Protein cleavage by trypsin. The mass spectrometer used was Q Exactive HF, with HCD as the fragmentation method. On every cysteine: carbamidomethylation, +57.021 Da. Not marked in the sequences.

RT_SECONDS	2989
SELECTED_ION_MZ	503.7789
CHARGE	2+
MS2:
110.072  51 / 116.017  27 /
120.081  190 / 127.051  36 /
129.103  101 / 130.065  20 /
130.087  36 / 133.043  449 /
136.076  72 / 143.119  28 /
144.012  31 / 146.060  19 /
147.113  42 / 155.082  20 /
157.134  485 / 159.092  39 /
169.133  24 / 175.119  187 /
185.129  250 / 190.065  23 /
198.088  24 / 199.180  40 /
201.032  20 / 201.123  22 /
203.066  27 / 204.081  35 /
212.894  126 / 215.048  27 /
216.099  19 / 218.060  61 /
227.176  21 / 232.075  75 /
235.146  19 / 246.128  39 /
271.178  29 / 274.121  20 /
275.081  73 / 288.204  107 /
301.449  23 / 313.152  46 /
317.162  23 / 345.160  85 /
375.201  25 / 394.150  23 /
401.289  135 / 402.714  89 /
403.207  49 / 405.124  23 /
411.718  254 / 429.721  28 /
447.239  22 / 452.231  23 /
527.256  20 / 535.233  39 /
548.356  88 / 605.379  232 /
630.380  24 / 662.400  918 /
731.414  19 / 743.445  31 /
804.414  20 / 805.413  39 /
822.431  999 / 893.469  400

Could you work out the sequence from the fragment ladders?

Converting the precursor at m/z 503.7789 (2+) to neutral mass gives 1005.543 Da.

Start at 19.018 (water plus a proton) and follow the y series from the C-terminus:
y1 175.119: +156.101 = R
y2 288.204: +113.085 = L/I
y3 401.289: +113.085 = L/I
y4 548.356: +147.067 = F
y5 605.379: +57.023 = G
y6 662.400: +57.021 = G
y7 822.431: +160.031 = C(+57.02)
y8 893.469: +71.038 = A
Step from the final y ion to the whole peptide (MH+): 113.08 = L/I

Starting from a proton (1.007), the b series reads from the N-terminus:
b2 185.129: +184.122 = tentatively A + L/I, order unknown
b3 345.160: +160.031 = C(+57.02)

Matched peptide: LACGGFLIR. Calculated mass: 1005.543 Da. Note that the steps do not separate L from I.

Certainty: very strong
Annotation: y7 at 822.431; y6 at 662.400; a2 at 157.134; Imm-C(cam) at 133.043; y8 at 893.469; y7^2 at 411.718; b2 at 185.129; y5 at 605.379; Imm-F at 120.081; y1 at 175.119; y3 at 401.289; y2 at 288.204; y4 at 548.356; b3 at 345.160; int. AC at 232.075; int. CGG at 275.081; int. CG at 218.060; y7-NH3^2 at 403.207; int. LI-CO at 199.180; int. AC-CO at 204.081; y2-NH3 at 271.178; int. GGFL at 375.201; int. CG-CO at 190.065; a3 at 317.162; y8^2 at 447.239; int. LI at 227.176